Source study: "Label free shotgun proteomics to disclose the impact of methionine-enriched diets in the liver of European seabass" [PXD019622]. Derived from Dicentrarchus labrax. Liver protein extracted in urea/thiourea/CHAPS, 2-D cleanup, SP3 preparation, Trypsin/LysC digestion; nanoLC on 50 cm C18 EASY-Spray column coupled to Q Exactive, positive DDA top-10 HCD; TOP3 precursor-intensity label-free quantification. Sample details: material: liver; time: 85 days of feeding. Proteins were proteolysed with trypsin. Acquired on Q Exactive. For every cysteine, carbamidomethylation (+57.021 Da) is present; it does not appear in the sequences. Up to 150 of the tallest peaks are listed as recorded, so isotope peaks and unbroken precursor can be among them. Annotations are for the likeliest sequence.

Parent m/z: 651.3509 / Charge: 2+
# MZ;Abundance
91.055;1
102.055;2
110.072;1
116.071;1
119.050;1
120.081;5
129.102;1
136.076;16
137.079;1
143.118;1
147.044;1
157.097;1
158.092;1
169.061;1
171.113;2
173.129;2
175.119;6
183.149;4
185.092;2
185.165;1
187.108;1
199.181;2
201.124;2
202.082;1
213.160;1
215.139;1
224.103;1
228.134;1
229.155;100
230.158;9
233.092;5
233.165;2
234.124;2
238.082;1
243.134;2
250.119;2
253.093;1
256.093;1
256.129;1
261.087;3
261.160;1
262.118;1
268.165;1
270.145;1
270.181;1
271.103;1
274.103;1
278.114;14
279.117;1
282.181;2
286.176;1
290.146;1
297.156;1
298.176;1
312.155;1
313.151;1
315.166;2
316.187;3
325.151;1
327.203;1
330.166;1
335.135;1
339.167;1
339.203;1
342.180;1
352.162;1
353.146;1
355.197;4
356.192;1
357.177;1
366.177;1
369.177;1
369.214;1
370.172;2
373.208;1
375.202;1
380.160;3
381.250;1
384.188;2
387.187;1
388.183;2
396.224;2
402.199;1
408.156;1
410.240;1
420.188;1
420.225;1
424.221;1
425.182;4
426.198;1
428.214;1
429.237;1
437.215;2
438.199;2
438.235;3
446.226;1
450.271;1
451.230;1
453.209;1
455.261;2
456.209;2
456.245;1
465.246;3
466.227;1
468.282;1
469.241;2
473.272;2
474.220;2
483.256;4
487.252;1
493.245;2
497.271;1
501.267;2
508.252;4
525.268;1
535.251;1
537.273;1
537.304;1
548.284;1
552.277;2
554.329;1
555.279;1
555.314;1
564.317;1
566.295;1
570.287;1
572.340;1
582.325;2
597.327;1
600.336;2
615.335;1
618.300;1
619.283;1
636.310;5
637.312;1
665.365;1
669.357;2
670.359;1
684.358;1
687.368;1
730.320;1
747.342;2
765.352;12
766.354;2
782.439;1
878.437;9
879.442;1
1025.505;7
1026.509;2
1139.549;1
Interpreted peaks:
229.155: y2
316.187: y3
373.208: y4
615.335: y6
171.113: b2
228.134: b3
315.166: b4
402.199: b5
501.267: b6
600.336: b7
687.368: b8
298.176: y3-H2O
355.197: y4-H2O
597.327: y6-H2O
684.358: y7-H2O
297.156: b4-H2O
384.188: b5-H2O
483.256: b6-H2O
582.325: b7-H2O
669.357: b8-H2O
782.439: b9-H2O
143.118: a2
473.272: a6
572.340: a7
157.097: internal SP-CO
173.129: internal SL-CO
185.092: internal SP
187.108: internal SV
201.124: internal SL
202.082: internal GGS
215.139: internal LE-CO
243.134: internal LE
256.093: internal EGS-H2O
268.165: internal SVV-H2O
274.103: internal EGS
286.176: internal SVV
312.155: internal SLE-H2O
330.166: internal SLE
387.187: internal SLEG
429.237: internal VSLE
102.055: imm E
230.158: y2 isotope
670.359: b8-H2O isotope
Top hit: LGGSSVVSLEGSPI
Assignment confidence: 0.99
Also possible: n/a
Modifications: none | Formula: C56H96N14O21 | Bonds covered: 10 of 13 | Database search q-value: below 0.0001 | Protein match: Cofilin 1 (cfl1, A0A8C4HUB3) | Neutral mass: 1300.687 Da | Residues the ladder does not order: L1-G2, L9-E10, P13-I14